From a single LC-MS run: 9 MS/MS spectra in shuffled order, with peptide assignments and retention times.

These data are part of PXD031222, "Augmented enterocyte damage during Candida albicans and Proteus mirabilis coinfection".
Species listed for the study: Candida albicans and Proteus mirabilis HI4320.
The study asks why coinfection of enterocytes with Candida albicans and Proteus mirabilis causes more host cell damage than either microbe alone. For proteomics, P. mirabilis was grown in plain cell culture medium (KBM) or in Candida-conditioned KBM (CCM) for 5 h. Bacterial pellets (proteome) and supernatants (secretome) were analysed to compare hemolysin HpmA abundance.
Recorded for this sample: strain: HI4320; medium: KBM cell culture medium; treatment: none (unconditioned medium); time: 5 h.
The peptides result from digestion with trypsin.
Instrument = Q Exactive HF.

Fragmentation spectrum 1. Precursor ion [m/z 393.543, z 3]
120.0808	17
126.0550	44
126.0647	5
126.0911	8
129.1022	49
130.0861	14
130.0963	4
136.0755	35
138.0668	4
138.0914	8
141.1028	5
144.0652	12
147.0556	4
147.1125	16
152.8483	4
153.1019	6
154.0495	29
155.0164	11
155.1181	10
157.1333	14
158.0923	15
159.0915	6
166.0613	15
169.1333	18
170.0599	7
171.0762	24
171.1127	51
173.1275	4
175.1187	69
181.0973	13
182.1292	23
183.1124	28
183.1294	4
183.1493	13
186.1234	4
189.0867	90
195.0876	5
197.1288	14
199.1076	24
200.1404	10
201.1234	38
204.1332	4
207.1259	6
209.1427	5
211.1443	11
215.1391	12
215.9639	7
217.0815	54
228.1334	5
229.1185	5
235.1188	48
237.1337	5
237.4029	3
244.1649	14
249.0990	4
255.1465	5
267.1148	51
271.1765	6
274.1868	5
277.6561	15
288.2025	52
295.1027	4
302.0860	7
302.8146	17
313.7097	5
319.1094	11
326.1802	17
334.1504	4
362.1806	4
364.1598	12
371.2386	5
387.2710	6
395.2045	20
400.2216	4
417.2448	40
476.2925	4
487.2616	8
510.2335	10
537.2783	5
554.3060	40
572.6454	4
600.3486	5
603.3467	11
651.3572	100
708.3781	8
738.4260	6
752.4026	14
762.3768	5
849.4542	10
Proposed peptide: SELPTPHEIR
Confidence: 0.99
Assignments: y1-NH3 = 158.09, y1 = 175.12, a2 = 189.09, b2 = 217.08, y2-NH3 = 271.18, y4^2 = 277.66, y2 = 288.20, y5^2 = 326.18, internal PHE = 364.16, y3-NH3 = 400.22, y3 = 417.24, y4-NH3 = 537.28, y4 = 554.31, y5 = 651.36, y6 = 752.40, b7 = 762.38, y7 = 849.45
RT: 28.3 min

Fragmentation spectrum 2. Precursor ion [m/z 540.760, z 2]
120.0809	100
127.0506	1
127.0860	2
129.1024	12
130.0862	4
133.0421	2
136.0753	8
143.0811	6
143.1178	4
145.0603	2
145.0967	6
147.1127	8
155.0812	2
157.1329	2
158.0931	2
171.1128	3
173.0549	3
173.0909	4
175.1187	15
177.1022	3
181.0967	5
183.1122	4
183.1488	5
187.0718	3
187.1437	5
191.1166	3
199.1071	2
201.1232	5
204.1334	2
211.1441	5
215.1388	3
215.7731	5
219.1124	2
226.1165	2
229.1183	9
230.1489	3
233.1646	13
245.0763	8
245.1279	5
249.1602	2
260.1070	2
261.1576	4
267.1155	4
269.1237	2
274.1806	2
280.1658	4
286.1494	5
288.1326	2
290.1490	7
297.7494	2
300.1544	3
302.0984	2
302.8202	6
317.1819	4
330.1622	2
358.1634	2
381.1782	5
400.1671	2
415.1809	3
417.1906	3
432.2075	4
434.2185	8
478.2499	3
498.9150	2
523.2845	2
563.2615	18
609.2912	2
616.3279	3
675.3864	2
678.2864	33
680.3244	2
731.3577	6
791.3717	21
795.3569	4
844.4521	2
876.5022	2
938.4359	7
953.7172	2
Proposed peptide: AAFLDEMQR
Confidence: 0.99
Assignments: Imm-F = 120.08, b2 = 143.08, y1-NH3 = 158.09, y1 = 175.12, internal AF-CO = 191.12, internal LD-CO = 201.12, internal AF = 219.11, internal LD = 229.12, internal FL-CO = 233.16, internal DE = 245.08, internal MQ = 260.11, internal FL = 261.16, y2-NH3 = 286.15, b3 = 290.15, internal LDE = 358.16, y3-NH3 = 417.19, y3 = 434.22, y4 = 563.26, y5 = 678.29, y6 = 791.37, y7 = 938.44
Probably mixed in: ATLDALDSM[Oxidation]K (2+, m/z 540.76): y1 = 147.11, b2 = 173.09, y3 = 381.18, y5 = 609.29, y6 = 680.32, y7 = 795.36
RT: 54.7 min

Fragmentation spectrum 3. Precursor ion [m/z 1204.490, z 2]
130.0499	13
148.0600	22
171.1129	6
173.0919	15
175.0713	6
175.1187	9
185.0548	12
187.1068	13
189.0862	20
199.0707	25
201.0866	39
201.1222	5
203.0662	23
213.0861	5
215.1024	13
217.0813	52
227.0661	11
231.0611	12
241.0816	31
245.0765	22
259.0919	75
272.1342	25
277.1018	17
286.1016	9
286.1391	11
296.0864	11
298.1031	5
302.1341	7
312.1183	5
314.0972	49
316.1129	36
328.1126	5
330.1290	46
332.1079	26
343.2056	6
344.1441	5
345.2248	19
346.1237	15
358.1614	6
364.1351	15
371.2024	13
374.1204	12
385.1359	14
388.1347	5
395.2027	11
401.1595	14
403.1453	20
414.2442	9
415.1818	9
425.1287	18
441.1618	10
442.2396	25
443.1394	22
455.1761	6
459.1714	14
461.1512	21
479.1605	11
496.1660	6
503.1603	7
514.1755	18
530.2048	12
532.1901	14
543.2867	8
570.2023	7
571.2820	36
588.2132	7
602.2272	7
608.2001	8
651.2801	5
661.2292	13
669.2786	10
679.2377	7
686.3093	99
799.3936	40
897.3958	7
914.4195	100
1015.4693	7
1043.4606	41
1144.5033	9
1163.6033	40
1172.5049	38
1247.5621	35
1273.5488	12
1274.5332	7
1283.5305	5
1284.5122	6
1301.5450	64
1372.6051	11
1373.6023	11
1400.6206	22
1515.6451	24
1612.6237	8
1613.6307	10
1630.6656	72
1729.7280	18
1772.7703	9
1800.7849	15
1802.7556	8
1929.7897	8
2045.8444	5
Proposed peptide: RDVAEDLDEEEVDDVAEDSEE
Confidence: 0.99
Assignments: y1-H2O = 130.05, y1 = 148.06, internal VA = 171.11, internal AE-CO = 173.09, internal DS-CO = 175.07, internal DS-H2O = 185.05, internal DV-CO = 187.11, internal SE-CO = 189.09, internal SE-H2O = 199.07, internal AE = 201.09, internal DS = 203.07, internal DV = 215.10, internal SE = 217.08, internal ED-H2O = 227.07, internal DD = 231.06, internal ED = 245.08, y2-H2O = 259.09, b2 = 272.13, y2 = 277.10, internal DVA = 286.14, internal AED-H2O = 298.10, internal EDS-H2O = 314.10, internal AED = 316.11, internal VDD = 330.13, internal EDS = 332.11, a3 = 343.21, internal DLD = 344.14, y3-H2O = 346.12, internal EDL = 358.16, y3 = 364.14, b3 = 371.20, internal DEE = 374.12, internal EEE = 388.13, internal AEDS = 403.15, a4 = 414.24, internal DVAE = 415.18, b4 = 442.24, internal EVDD = 459.17, y4-H2O = 461.15, y4 = 479.16, internal DEEE = 503.16, a5 = 543.29, b5 = 571.28, y5 = 608.20, b11^2 = 651.28, y6-H2O = 661.23, b6-NH3 = 669.28, y6 = 679.24, b6 = 686.31, b7 = 799.39, b8-NH3 = 897.40, b8 = 914.42, a9 = 1015.47, b9 = 1043.46, a10 = 1144.50, b10 = 1172.50, a11 = 1273.55, b11-H2O = 1283.53, b11-NH3 = 1284.51, b11 = 1301.55, b12 = 1400.62, b13 = 1515.65, b14-NH3 = 1613.63, b14 = 1630.67, b15 = 1729.73, a16 = 1772.77, b16 = 1800.78
RT: 94.7 min

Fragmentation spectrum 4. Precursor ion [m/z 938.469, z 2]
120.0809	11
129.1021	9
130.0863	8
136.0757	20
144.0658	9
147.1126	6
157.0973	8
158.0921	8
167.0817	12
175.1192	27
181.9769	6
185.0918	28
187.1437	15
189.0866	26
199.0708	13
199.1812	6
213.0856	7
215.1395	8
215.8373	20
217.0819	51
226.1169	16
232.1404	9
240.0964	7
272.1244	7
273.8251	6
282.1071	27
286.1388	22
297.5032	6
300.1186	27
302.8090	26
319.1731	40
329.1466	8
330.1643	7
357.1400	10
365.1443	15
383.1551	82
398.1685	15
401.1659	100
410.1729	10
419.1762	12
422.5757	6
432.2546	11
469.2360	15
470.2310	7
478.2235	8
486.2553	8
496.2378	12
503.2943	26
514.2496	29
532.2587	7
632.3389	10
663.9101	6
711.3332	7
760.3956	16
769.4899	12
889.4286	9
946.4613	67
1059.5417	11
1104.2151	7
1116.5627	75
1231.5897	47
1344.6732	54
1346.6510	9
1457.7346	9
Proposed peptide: DTTTIIDGLGEQEAISGR
Confidence: 0.99
Assignments: y1-NH3 = 158.09, y1 = 175.12, internal TI-CO = 187.14, a2 = 189.09, b2-H2O = 199.07, internal TI = 215.14, b2 = 217.08, y2 = 232.14, internal IDG = 286.14, b3-H2O = 300.12, y3 = 319.17, internal QEA = 329.15, b4-H2O = 401.17, b4 = 419.18, y4 = 432.25, y5 = 503.29, b5-H2O = 514.25, b5 = 532.26, y6 = 632.34, y7 = 760.40, y8 = 889.43, y9 = 946.46, y10 = 1059.54, y12 = 1231.59, y13 = 1344.67
RT: 124.3 min

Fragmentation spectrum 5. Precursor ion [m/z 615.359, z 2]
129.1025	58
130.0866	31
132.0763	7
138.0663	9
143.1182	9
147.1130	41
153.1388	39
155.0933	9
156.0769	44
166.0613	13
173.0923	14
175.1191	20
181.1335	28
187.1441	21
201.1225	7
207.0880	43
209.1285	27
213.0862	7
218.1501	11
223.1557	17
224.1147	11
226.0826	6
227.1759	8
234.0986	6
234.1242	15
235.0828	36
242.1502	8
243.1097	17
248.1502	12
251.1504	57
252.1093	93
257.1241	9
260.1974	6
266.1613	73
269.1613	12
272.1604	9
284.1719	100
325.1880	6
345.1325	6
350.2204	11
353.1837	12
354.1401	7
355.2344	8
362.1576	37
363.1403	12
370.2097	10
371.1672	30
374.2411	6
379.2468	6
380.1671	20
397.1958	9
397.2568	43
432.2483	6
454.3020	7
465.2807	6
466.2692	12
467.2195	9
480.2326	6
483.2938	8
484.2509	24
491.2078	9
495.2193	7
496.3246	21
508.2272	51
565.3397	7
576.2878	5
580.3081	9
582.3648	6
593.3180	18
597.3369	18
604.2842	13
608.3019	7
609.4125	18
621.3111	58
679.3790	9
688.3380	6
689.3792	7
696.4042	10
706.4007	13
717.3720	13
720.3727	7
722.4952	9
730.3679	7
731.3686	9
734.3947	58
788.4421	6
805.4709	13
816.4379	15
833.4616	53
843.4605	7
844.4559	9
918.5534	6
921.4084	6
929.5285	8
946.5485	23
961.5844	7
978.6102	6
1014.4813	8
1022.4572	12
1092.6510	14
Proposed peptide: HNQQILVLHK
Confidence: 0.99
Assignments: y1-H2O = 129.10, y1-NH3 = 130.09, y1 = 147.11, internal LH-CO = 223.16, a2 = 224.11, internal IL = 227.18, b2-H2O = 234.10, b2-NH3 = 235.08, internal QI = 242.15, internal NQ = 243.11, internal LH = 251.15, b2 = 252.11, internal QQ = 257.12, y2-H2O = 266.16, y2 = 284.17, internal VLH = 350.22, internal QIL = 355.23, b3-H2O = 362.16, b3-NH3 = 363.14, internal QQI = 370.21, internal NQQ = 371.17, y3-H2O = 379.25, b3 = 380.17, y3 = 397.26, internal QILV = 454.30, a4 = 480.23, internal QQIL = 483.29, internal NQQI = 484.25, y4 = 496.32, b4 = 508.23, a5 = 593.32, b5-NH3 = 604.28, y5 = 609.41, b5 = 621.31, a6 = 706.40, b6-NH3 = 717.37, y6 = 722.50, b6 = 734.39, a7 = 805.47, b7-NH3 = 816.44, b7 = 833.46, a8 = 918.55, b8-NH3 = 929.53, b8 = 946.55, y8-NH3 = 961.58, y8 = 978.61, y9 = 1092.65
RT: 23.6 min

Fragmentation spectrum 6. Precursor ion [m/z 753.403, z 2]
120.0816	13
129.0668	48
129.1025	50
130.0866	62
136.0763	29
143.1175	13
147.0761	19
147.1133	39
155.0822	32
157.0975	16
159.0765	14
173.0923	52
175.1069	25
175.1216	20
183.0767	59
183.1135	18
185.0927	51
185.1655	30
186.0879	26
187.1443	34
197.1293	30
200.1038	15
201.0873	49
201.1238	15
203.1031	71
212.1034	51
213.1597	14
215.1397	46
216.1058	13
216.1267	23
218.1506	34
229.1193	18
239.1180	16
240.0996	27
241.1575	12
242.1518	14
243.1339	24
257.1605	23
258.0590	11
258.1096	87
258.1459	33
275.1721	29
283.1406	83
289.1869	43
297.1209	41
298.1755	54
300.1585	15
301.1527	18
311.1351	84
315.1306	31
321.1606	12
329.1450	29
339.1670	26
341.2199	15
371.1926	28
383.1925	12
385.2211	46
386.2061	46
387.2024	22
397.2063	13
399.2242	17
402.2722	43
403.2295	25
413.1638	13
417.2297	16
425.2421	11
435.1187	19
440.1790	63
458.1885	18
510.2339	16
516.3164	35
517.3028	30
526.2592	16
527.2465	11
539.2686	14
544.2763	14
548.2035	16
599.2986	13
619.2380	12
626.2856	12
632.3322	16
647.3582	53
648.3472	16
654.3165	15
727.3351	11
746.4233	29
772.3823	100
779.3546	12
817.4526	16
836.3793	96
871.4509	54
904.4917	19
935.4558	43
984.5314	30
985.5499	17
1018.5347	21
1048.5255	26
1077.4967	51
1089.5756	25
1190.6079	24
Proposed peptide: TTITANSAVMLQQK
Confidence: 0.99
Assignments: y1-H2O = 129.10, y1-NH3 = 130.09, y1 = 147.11, a2 = 175.11, b2-H2O = 185.09, b2 = 203.10, y2-H2O = 257.16, y2-NH3 = 258.15, y2 = 275.17, b3-H2O = 298.18, y3-H2O = 385.22, y3-NH3 = 386.21, b4-H2O = 399.22, y3 = 403.23, b4 = 417.23, y4 = 516.32, y5 = 647.36, y6 = 746.42, y7 = 817.45, y8 = 904.49, y9 = 1018.53, y10 = 1089.58, y11 = 1190.61
Probably mixed in: EAGAELVGM[Oxidation]DDLAAK (2+, m/z 753.36): b2 = 201.09, y2 = 218.15, b3 = 258.11, y3 = 289.19, b4 = 329.15, y4 = 402.27, b5 = 458.19, y8 = 836.38, y9 = 935.46
RT: 56.6 min

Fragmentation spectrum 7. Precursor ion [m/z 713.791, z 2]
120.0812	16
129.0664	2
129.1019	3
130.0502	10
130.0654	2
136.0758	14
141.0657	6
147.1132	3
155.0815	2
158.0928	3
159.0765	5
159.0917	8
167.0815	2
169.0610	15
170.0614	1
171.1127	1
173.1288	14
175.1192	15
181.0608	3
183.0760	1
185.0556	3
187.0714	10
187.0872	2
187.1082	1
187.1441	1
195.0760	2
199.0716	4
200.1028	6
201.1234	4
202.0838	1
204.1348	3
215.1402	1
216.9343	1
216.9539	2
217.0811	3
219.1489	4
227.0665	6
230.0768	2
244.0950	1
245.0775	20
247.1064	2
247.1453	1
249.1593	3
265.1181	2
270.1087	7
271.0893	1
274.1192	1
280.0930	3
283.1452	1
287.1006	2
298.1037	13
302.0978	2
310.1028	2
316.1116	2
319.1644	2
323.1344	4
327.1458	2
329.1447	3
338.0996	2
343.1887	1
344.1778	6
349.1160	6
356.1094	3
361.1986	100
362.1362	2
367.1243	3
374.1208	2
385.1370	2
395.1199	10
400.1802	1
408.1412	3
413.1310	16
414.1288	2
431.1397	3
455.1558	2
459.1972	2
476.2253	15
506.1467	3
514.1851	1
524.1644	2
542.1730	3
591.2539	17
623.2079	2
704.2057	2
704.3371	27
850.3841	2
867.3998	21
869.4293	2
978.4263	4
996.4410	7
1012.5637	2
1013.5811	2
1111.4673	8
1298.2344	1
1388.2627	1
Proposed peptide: EGEDEYLDDWR
Confidence: 0.99
Assignments: Imm-Y = 136.08, y1-NH3 = 158.09, a2 = 159.08, Imm-W = 159.09, b2-H2O = 169.06, y1 = 175.12, b2 = 187.07, internal ED-CO = 217.08, internal ED-H2O = 227.07, internal ED = 245.08, b3-H2O = 298.10, internal GED = 302.10, b3 = 316.11, y2-H2O = 343.19, internal EDE-H2O = 356.11, y2 = 361.20, internal EDE = 374.12, internal DEY = 408.14, b4-H2O = 413.13, b4 = 431.14, y3-NH3 = 459.20, y3 = 476.23, b5-H2O = 542.17, y4 = 591.25, y5 = 704.34, y6 = 867.40, y7-H2O = 978.43, y7 = 996.44, y8 = 1111.47
RT: 83.1 min

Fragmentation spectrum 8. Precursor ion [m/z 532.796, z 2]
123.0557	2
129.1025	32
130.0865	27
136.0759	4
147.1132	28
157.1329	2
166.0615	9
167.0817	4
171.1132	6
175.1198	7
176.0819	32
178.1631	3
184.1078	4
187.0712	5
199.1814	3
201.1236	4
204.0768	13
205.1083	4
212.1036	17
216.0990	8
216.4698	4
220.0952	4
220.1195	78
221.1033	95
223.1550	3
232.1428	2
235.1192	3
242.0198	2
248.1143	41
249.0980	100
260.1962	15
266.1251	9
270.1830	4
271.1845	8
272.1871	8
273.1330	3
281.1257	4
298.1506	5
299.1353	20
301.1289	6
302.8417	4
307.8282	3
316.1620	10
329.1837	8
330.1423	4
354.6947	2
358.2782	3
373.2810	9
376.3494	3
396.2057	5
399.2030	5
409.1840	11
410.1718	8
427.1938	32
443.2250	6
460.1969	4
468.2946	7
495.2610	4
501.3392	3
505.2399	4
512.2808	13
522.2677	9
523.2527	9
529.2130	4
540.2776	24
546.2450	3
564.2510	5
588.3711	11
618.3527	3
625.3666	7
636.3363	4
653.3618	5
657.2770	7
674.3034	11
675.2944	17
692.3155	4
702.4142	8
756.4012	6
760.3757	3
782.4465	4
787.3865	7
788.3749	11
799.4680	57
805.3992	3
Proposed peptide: QHPNSQLLK
Confidence: 0.99
Assignments: y1-H2O = 129.10, y1-NH3 = 130.09, y1 = 147.11, b2-H2O = 248.11, b2-NH3 = 249.10, y2 = 260.20, b2 = 266.13, internal PNS-H2O = 281.13, internal PNS = 299.14, internal SQL = 329.18, internal NSQ = 330.14, y3 = 373.28, internal PNSQ = 427.19, internal NSQL = 443.23, b4-NH3 = 460.20, y4 = 501.34, internal PNSQL = 540.28, b5-H2O = 546.25, b5 = 564.25, y5 = 588.37, internal PNSQLL = 653.36, b6-H2O = 674.30, b6 = 692.32, y6 = 702.41, y7-NH3 = 782.45, b7-H2O = 787.39, b7-NH3 = 788.37, y7 = 799.47, b7 = 805.40
RT: 19.4 min

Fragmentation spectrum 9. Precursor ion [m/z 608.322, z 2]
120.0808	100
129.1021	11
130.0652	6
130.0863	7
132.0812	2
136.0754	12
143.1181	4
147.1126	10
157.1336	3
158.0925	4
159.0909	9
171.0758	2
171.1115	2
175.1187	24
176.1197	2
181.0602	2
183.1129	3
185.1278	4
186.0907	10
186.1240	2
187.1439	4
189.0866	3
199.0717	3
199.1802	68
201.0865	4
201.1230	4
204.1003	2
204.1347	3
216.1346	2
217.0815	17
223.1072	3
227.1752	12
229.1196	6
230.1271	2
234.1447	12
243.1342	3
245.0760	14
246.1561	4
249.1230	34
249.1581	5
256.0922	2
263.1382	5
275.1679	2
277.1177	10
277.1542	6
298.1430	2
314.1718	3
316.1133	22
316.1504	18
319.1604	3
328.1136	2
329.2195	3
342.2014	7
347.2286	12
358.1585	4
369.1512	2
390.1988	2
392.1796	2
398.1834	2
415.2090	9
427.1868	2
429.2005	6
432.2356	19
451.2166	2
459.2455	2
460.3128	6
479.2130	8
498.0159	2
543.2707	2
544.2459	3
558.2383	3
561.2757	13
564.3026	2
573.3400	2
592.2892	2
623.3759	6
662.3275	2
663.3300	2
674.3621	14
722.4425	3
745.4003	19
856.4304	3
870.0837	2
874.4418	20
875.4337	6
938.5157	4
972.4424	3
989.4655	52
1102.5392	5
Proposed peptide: LIDEAIEWAR
Confidence: 0.99
Assignments: y1-NH3 = 158.09, Imm-W = 159.09, y1 = 175.12, y1 iso1 = 176.12, a2 = 199.18, b2 = 227.18, y2 = 246.16, internal EAI = 314.17, internal DEA = 316.11, b3 = 342.20, internal IDE = 358.16, y3-NH3 = 415.21, internal IDEA = 429.20, y3 = 432.24, y4-H2O = 543.27, y4-NH3 = 544.25, y4 = 561.28, y5 = 674.36, y6 = 745.40, y7-H2O = 856.43, y7 = 874.44, y8-NH3 = 972.44, y8 = 989.47
RT: 104.4 min